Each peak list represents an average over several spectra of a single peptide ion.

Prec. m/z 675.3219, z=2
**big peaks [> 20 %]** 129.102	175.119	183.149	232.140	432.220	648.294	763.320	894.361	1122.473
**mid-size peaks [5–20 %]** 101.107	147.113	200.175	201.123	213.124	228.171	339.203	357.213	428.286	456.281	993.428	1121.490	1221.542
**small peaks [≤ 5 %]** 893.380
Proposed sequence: KVEVMN(deam)TDAEGR, 0.99
Mods: deamidation on N6; Share of listed intensity explained: 67%; Taxon: Escherichia coli; Residues the ladder does not order: T7-D8, A9-E10
Fragment assignments: y1 = 175.12, y2 = 232.14, y4 = 432.22, y6 = 648.29, y7 = 763.32, y8 = 894.36, y9 = 993.43, y10 = 1122.47, y11 = 1221.54, b2 = 228.17, b3 = 357.21, b4 = 456.28, b3-H2O = 339.20, a1 = 101.11, a2 = 200.18, a4 = 428.29

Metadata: The material is from Escherichia coli. Fragmentation | HCD.